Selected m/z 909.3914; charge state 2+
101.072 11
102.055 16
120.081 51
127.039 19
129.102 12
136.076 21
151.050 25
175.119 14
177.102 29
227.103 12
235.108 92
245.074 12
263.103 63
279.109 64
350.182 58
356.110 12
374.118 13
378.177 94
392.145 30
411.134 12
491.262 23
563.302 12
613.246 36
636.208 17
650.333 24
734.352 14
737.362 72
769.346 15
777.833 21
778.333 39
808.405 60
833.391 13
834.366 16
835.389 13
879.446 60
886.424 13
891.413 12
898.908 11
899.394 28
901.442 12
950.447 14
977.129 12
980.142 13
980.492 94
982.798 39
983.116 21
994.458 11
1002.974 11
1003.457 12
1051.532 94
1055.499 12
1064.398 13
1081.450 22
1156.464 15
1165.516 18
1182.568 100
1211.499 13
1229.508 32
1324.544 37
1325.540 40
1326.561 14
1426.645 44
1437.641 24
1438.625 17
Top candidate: DFEN(+0.98)EMATAASSSSLEK
Match confidence: secure, 99%
Next best: none found
Intensity explained: 49%
Bond coverage: 10 of 16
Peaks accounted for:
101.072 11 ?
102.055 16 immonium E
120.081 51 immonium F
127.039 19 ?
129.102 12 y1-H2O
136.076 21 ?
151.050 25 ?
175.119 14 ?
177.102 29 ?
227.103 12 ?
235.108 92 a2
245.074 12 ?
263.103 63 b2
279.109 64 ?
350.182 58 ?
356.110 12 EN(+0.98)E-H2O internal
374.118 13 EN(+0.98)E internal
378.177 94 ?
392.145 30 b3
411.134 12 ?
491.262 23 ?
563.302 12 y5
613.246 36 ?
636.208 17 b5
650.333 24 y6
734.352 14 ?
737.362 72 y7
769.346 15 y15-H2O++
777.833 21 ?
778.333 39 y15++
808.405 60 y8
833.391 13 ?
834.366 16 ?
835.389 13 ?
879.446 60 y9
886.424 13 ?
891.413 12 ?
898.908 11 ?
899.394 28 ?
901.442 12 ?
950.447 14 ?
977.129 12 ?
980.142 13 ?
980.492 94 y10
982.798 39 ?
983.116 21 ?
994.458 11 ?
1002.974 11 ?
1003.457 12 ?
1051.532 94 y11
1055.499 12 ?
1064.398 13 b10-NH3
1081.450 22 ?
1156.464 15 ?
1165.516 18 ?
1182.568 100 y12
1211.499 13 ?
1229.508 32 ?
1324.544 37 ?
1325.540 40 ?
1326.561 14 ?
1426.645 44 y14
1437.641 24 ?
1438.625 17 ?

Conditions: Biological source: Homo sapiens. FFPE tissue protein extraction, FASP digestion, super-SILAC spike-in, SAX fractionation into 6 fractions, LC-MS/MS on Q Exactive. Experimental condition: material: FFPE prostate tissue; extract: whole cell protein extract; method: super-SILAC spike-in, SAX fractionation, Q Exactive. Fragmentation | HCD.